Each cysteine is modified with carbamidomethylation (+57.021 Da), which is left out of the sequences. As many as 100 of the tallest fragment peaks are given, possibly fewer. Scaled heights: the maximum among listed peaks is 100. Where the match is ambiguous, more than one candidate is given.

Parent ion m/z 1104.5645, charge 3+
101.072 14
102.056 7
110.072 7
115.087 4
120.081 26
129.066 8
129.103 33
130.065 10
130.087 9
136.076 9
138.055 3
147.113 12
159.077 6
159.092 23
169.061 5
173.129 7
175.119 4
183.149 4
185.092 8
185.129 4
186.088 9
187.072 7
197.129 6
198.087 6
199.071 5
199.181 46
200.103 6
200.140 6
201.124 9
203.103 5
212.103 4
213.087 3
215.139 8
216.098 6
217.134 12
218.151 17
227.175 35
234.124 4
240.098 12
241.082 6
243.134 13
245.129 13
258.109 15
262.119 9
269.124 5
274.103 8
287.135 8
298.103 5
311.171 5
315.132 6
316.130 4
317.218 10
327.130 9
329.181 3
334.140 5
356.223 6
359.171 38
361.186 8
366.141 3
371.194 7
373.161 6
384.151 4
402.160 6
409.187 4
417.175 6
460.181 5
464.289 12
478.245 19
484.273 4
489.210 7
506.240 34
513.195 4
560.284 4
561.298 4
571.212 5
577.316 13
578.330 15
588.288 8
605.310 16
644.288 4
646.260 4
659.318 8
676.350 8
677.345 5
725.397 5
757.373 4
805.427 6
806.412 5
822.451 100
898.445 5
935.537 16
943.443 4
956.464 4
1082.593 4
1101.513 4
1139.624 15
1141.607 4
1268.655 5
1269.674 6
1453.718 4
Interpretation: ILEQSGEWWKAQSLTTGQEGFIPFNFVAK
Assignment confidence: confident
Modified residues: none
Chemical formula: C155H227N37O44
Calculated monoisotopic mass: 3310.6663 Da
Precursor mass error: +1.6 ppm
Share of listed intensity explained: 62%
Measured neutral mass: 3310.672 Da
Order taken from the database: S5-E7, W9-Q18
Ions assigned: [(147.113, "y1"), (218.151, "y2"), (317.218, "y3"), (464.289, "y4"), (578.330, "y5"), (725.397, "y6"), (822.451, "y7"), (935.537, "y8"), (1082.593, "y9"), (1139.624, "y10"), (1268.655, "y11"), (227.175, "b2"), (356.223, "b3"), (484.273, "b4"), (757.373, "b7"), (943.443, "b8"), (129.103, "y1-H2O"), (130.087, "y1-NH3"), (200.140, "y2-H2O"), (201.124, "y2-NH3"), (561.298, "y5-NH3"), (805.427, "y7-NH3"), (199.181, "a2"), (269.124, "internal-AQS-H2O"), (274.103, "internal-SGE"), (287.135, "internal-AQS"), (311.171, "internal-QSL-H2O"), (315.132, "internal-GQE"), (316.130, "internal-EGF-H2O"), (329.181, "internal-QSL"), (334.140, "internal-EGF"), (359.171, "internal-PFN"), (361.186, "internal-NFV"), (371.194, "internal-LEQ"), (402.160, "internal-EQSG"), (409.187, "internal-FNF"), (460.181, "internal-SGEW"), (506.240, "internal-PFNF"), (605.310, "internal-PFNFV"), (676.350, "internal-PFNFVA"), (101.072, "imm Q"), (102.056, "imm E"), (120.081, "imm F"), (159.092, "imm W")]

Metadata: Derived from Homo sapiens. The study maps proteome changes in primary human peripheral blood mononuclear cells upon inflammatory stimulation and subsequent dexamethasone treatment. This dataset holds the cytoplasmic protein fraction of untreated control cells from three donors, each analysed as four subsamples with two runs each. The peptides come from proteins digested with trypsin. These are HCD spectra.